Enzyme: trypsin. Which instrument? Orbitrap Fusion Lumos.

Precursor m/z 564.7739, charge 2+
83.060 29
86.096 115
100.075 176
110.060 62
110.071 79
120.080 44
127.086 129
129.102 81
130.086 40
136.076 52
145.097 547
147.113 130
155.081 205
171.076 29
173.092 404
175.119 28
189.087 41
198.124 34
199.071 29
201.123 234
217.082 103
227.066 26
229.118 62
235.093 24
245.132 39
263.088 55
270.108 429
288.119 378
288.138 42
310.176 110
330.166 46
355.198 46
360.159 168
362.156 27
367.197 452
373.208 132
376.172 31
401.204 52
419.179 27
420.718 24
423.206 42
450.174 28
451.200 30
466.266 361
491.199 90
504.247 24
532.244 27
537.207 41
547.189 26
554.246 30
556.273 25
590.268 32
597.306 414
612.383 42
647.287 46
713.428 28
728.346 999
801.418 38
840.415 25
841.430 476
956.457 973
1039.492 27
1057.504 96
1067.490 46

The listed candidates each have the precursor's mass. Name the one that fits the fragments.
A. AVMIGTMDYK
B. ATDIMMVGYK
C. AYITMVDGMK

Candidate B, ATDIMMVGYK.

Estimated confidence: 0.99
Interpreted peaks:
86.10	immonium L/I
129.10	y1-H2O
130.09	y1-NH3
136.08	immonium Y
145.10	a2
147.11	y1
155.08	b2-H2O
173.09	b2
189.09	int(TD-CO)
199.07	int(TD-H2O)
201.12	int(DI-CO)
217.08	int(TD)
229.12	int(DI)
235.09	int(MM-CO)
245.13	int(IM)
263.09	int(MM)
270.11	b3-H2O
288.12	b3
288.14	int(MVG)
310.18	y2
330.17	int(TDI)
360.16	int(DIM)
362.16	int(MMV)
367.20	y3
373.21	a4
376.17	int(IMM)
401.20	b4
419.18	int(MMVG)
451.20	int(MVGY)
466.27	y4
491.20	int(DIMM)
504.25	a5
532.24	b5
597.31	y5
728.35	y6
841.43	y7
956.46	y8
1039.49	y9-H2O
1057.50	y9